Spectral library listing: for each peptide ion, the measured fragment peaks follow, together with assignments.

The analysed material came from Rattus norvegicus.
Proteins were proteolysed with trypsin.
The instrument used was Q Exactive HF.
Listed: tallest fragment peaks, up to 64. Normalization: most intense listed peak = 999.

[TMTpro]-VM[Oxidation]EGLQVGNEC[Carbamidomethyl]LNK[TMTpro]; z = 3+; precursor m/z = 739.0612
110.071: 199
120.081: 71
136.076: 97
172.072: 49 int(GN)
175.119: 46
230.170: 96
233.180: 66
242.150: 41 int(LQ)
244.093: 41 int(NE)
246.127: 60
301.114: 91 int(GNE)
305.215: 180 intact tag
323.225: 138
348.257: 50
376.288: 46 a1
388.288: 161
400.183: 57 int(VGNE)
404.283: 181 b1
440.283: 71
451.320: 477 y1
508.342: 85
548.337: 65 y2-NH3
548.374: 51
551.318: 192 b2
565.363: 674 y2
580.361: 50
673.385: 105 b4-CH4SO
678.448: 354 y3
680.361: 250 b3
686.399: 45
696.389: 74
719.372: 54 b4-H2O
737.382: 999 b4
758.475: 43
782.437: 59
786.470: 106 b5-CH4SO
822.472: 118 a5
838.478: 308 y4
850.467: 637 b5
867.495: 42
897.462: 71
914.527: 194 b6-CH4SO
935.547: 55
949.509: 44 y5-H2O
950.533: 56 a6
967.519: 85 y5
978.526: 566 b6
1009.546: 49
1013.597: 59 b7-CH4SO
1065.584: 45
1077.594: 280 b7
1081.564: 52 y6
1121.558: 84 y7-NH3
1134.617: 76 b8
1138.585: 173 y7
1237.654: 65 y8
1248.656: 66 b9
1316.684: 329
1320.695: 261
1377.701: 147 b10
1476.818: 609
1602.866: 126
1715.949: 61
2057.114: 70
Estimated confidence: 99%

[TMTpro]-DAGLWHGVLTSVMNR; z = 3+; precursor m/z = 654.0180
110.071: 806 imm H
120.081: 47
159.092: 355 imm W
167.093: 20 int(HG-CO)
175.119: 86 y1
195.088: 100 int(HG)
222.102: 21
230.170: 24
233.180: 20
272.135: 37 y2-NH3
276.146: 20
289.162: 19 y2
294.156: 40 int(HGV)
296.150: 20 int(WH-CO)
305.214: 31 intact tag
323.225: 40
324.145: 36 int(WH)
348.257: 21
386.149: 17
403.176: 29 y3-NH3
420.204: 25 y3
420.241: 85 b1
451.320: 50
491.295: 19
507.279: 22
519.271: 20 y4
548.300: 242 b3
556.812: 42
604.378: 46
606.302: 81 y5
633.389: 180 a4
660.380: 36
661.384: 667 b4
668.870: 22 b10-H2O^2
707.350: 247 y6
718.404: 40
803.473: 34
819.468: 132 a5
820.433: 396 y7
846.459: 19
847.463: 432 b5
919.503: 222 y8
932.494: 21
956.527: 64 a6
958.515: 28 y9-H2O
959.498: 39 y9-NH3
976.524: 999 y9
984.522: 143 b6
1041.544: 313 b7
1095.561: 38
1113.583: 410 y10
1140.612: 84 b8
1235.647: 54
1253.697: 36 b9
1282.635: 39 y11-NH3
1299.663: 77 y11
1372.707: 61
1405.755: 26
1423.766: 32 b11-H2O
1540.805: 30 y14
1798.022: 22
1799.895: 46
1802.904: 37
1960.037: 79 prec
Estimated confidence: 99%

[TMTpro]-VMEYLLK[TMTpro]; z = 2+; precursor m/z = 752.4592
110.071: 78
115.087: 27
120.081: 92
136.076: 95 imm Y
175.119: 31
179.170: 23
226.119: 50
230.170: 158
232.141: 32
232.177: 66
233.180: 123
261.090: 23 int(ME)
305.214: 210 intact tag
323.225: 107
348.257: 39
360.104: 35
376.288: 154 a1
388.288: 47
404.283: 388 b1
418.298: 42
424.154: 48 int(MEY)
440.283: 78
451.320: 455 y1
459.172: 24
508.341: 26
535.323: 140 b2
537.237: 25 int(MEYL)
547.341: 45
564.404: 300 y2
636.371: 66 a3
664.366: 363 b3
677.488: 206 y3
694.413: 30
708.459: 24
715.373: 25
763.431: 44
780.379: 38
781.441: 54
799.434: 93 a4
827.429: 476 b4
840.551: 212 y4
894.528: 23
912.519: 66 a5
915.490: 29
940.513: 537 b5
969.594: 107 y5
1025.603: 22 a6
1046.531: 29
1053.597: 315 b6
1071.609: 29
1100.635: 270 y6
1111.599: 23
1117.622: 34
1199.704: 88
1271.738: 69
1274.748: 71
1325.760: 64
1328.771: 67
1342.772: 995
1346.785: 999
1361.798: 121
1372.770: 35
1485.903: 27
1529.881: 50
Estimated confidence: 99%